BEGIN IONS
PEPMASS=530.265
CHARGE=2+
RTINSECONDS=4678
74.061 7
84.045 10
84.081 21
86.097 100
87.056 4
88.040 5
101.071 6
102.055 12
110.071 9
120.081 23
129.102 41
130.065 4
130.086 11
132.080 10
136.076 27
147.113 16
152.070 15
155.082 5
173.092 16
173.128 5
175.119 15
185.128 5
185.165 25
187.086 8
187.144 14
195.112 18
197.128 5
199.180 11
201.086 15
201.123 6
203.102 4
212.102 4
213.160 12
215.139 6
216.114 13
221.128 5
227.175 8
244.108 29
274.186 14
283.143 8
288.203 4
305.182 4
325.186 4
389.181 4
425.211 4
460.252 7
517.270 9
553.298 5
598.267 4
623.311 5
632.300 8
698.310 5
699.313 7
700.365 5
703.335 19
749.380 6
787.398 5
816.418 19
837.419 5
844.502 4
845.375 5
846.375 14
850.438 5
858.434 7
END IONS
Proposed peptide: GWLADQDVR 0.99
Intensity explained: 34% | Cleavages seen: 6 of 8 | Protein match: Glutamate--cysteine ligase (GSH1, P32477) | Location: 305-313 | Organism: Saccharomyces cerevisiae | Observed mass: 1058.515 Da | Order not fixed by the main ion series: G1-W2, Q6-D7
Identified fragments:
| m/z | ion |
|---|---|
| 175.119 | y1 |
| 274.186 | y2 |
| 517.270 | y4 |
| 632.300 | y5 |
| 703.335 | y6 |
| 816.418 | y7 |
| 244.108 | b2 |
| 216.114 | a2 |
| 84.045 | immonium Q-NH3 |
| 86.097 | immonium L/I |
| 88.040 | immonium D |
| 101.071 | immonium Q |

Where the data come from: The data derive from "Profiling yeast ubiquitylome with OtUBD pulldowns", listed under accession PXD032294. The sample comes from Saccharomyces cerevisiae. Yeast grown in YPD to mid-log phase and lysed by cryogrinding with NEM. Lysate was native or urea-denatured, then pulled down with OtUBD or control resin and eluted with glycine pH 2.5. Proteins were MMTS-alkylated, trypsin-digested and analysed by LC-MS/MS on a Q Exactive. The protein sample was treated with trypsin for digestion. Spectra from Q Exactive.